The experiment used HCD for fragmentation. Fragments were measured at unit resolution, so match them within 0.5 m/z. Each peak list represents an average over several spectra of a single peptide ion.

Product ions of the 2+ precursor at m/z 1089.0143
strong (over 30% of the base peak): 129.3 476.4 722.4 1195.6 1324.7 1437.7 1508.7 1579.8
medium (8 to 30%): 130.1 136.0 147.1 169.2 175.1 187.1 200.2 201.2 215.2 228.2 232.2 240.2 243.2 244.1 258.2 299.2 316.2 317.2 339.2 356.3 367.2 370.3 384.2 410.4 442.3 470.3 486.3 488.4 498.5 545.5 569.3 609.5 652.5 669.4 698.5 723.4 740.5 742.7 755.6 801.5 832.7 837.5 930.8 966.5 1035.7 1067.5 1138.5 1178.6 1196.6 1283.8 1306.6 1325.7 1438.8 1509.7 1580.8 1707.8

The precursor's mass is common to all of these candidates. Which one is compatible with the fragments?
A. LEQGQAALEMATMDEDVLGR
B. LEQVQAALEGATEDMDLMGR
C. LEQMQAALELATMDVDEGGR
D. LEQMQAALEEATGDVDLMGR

B - LEQVQAALEGATEDMDLMGR.

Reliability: 99%
What each peak is: y1 175.1; a2 or y2-NH3 215.2; y2 232.2; b2 243.2; a4 442.3; b4 470.3; y4 476.4; b6-NH3 652.5; b6 669.4; y6 722.4; b7 740.5; y7 837.5; y8 966.5; y9 1067.5; y10 1138.5; y11 1195.6; y11 isotope 1196.6; y12-H2O 1306.6; y12 1324.7; y12 isotope 1325.7; y13 1437.7; y13 isotope 1438.8; y14 1508.7; y14 isotope 1509.7; y15 1579.8; y15 isotope 1580.8; y16 1707.8